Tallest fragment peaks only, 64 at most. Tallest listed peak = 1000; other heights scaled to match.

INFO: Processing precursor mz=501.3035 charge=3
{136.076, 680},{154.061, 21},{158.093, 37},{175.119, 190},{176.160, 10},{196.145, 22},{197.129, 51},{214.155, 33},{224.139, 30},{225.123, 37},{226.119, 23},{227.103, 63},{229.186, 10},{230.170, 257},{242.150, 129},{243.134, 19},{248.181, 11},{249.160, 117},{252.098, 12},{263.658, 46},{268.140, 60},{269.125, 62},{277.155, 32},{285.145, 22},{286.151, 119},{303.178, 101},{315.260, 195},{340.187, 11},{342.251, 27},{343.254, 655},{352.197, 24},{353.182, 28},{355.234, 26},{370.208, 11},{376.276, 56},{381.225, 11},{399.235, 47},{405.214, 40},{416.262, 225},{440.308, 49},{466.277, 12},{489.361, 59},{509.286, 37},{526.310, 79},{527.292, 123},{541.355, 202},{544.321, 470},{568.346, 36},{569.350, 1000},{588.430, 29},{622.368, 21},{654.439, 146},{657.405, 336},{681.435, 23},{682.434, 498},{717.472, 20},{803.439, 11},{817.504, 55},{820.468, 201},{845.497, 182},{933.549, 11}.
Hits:
1. (+229.16)-LPEIYIQLQR: 0.99
Modified residues: a TMT 6/10/11-plex tag on the N-terminus | Precursor error: +1.3 ppm | Bond coverage: 9 of 9 | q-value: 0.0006 | From protein: EH domain-containing protein 4 (EHD4, Q9H223) | Protein positions: 338-347 | Measured neutral mass: 1500.889 Da | Order not shown by the fragments: none
Annotation:
{136.076, 680} Imm-Y,{154.061, 21} unassigned,{158.093, 37} y1-17,{175.119, 190} y1,{176.160, 10} unassigned,{196.145, 22} unassigned,{197.129, 51} unassigned,{214.155, 33} internal-IQ-28,{224.139, 30} unassigned,{225.123, 37} internal-EI-18,{226.119, 23} unassigned,{227.103, 63} internal-PE,{229.186, 10} unassigned,{230.170, 257} cleaved tag,{242.150, 129} internal-IQ,{243.134, 19} internal-EI,{248.181, 11} unassigned,{249.160, 117} internal-IY-28,{252.098, 12} unassigned,{263.658, 46} unassigned,{268.140, 60} unassigned,{269.125, 62} unassigned,{277.155, 32} internal-IY,{285.145, 22} unassigned,{286.151, 119} y2-17,{303.178, 101} y2,{315.260, 195} a1,{340.187, 11} internal-PEI,{342.251, 27} unassigned,{343.254, 655} b1,{352.197, 24} unassigned,{353.182, 28} unassigned,{355.234, 26} internal-IQL,{370.208, 11} internal-QLQ,{376.276, 56} unassigned,{381.225, 11} unassigned,{399.235, 47} y3-17,{405.214, 40} internal-YIQ,{416.262, 225} y3,{440.308, 49} b2,{466.277, 12} unassigned,{489.361, 59} unassigned,{509.286, 37} unassigned,{526.310, 79} y4-18,{527.292, 123} y4-17,{541.355, 202} a3,{544.321, 470} y4,{568.346, 36} unassigned,{569.350, 1000} b3,{588.430, 29} unassigned,{622.368, 21} unassigned,{654.439, 146} a4,{657.405, 336} y5,{681.435, 23} unassigned,{682.434, 498} b4,{717.472, 20} unassigned,{803.439, 11} y6-17,{817.504, 55} a5,{820.468, 201} y6,{845.497, 182} b5,{933.549, 11} y7.

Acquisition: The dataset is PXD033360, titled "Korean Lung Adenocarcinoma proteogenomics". Organism of origin: Homo sapiens. The sample: material: lung tissue; clinical group: never-smoker lung adenocarcinoma without EGFR or ALK alteration; extract: tryptic peptides, high-pH reversed-phase fraction, global proteome; fraction: 17. Enzyme: trypsin. Mass spectrometer Q Exactive, fragmentation HCD.